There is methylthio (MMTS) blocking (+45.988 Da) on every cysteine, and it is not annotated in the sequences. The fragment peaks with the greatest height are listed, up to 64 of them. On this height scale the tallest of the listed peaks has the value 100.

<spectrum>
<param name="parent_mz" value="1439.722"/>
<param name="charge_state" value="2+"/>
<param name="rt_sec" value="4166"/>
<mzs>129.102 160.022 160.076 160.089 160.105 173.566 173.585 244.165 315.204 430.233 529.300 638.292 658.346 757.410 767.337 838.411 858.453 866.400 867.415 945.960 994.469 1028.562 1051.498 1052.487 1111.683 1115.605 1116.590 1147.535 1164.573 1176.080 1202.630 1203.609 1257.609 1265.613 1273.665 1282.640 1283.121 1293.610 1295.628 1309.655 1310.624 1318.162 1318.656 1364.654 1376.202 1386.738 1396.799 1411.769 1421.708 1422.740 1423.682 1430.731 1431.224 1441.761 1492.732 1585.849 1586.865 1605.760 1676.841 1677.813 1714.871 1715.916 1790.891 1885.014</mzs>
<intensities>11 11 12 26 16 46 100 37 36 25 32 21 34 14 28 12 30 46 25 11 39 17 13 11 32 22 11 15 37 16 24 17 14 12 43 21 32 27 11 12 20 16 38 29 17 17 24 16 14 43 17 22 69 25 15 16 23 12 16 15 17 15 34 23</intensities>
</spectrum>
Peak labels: y2 at 244.17 | y3 at 315.20 | y4 at 430.23 | y5 at 529.30 | y6 at 658.35 | y7 at 757.41 | y8 at 858.45 | y10 at 1028.56 | y11 at 1115.61 | y12 at 1202.63 | y13 at 1273.67 | y14 at 1386.74 | y16 at 1585.85 | y17 at 1714.87 | y19 at 1885.01 | y25^2 at 1318.66 | b5 at 638.29 | b6 at 767.34 | b7 at 866.40 | b8 at 994.47 | b9 at 1051.50 | b10 at 1164.57 | b11 at 1293.61 | b12 at 1364.65 | b13 at 1492.73 | b14 at 1605.76 | b15 at 1676.84 | b24^2 at 1282.64 | b25^2 at 1318.16 | y1-18 at 129.10 | b10-17 at 1147.54 | b18-17^2 at 945.96 | b25-17^2 at 1309.66 | a7 at 838.41 | a11 at 1265.61 | p-18^2 at 1430.73 | p-17^2 at 1431.22 | y16 13C at 1586.87
Putative IDs:
- KNHEEEVQGLEAQIASSGLTVEVDAPK	0.99
Elemental formula: C122H200N34O46 | Theoretical neutral mass: 2877.4356 Da | Intensity explained: 60% | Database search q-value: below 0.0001 | Source protein: Keratin, type I cytoskeletal 18 (Krt18, P05784) | Position in protein: 208-234 | Protein's organism: Mus musculus | Precursor neutral mass: 2877.429 Da | Order taken from the database: K1-N2, H3-E5, G18-L19, P26-K27

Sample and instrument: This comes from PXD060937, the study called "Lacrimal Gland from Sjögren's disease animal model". The sample comes from Mus musculus. Digestion enzyme: trypsin. Acquired on Orbitrap Fusion ETD with HCD.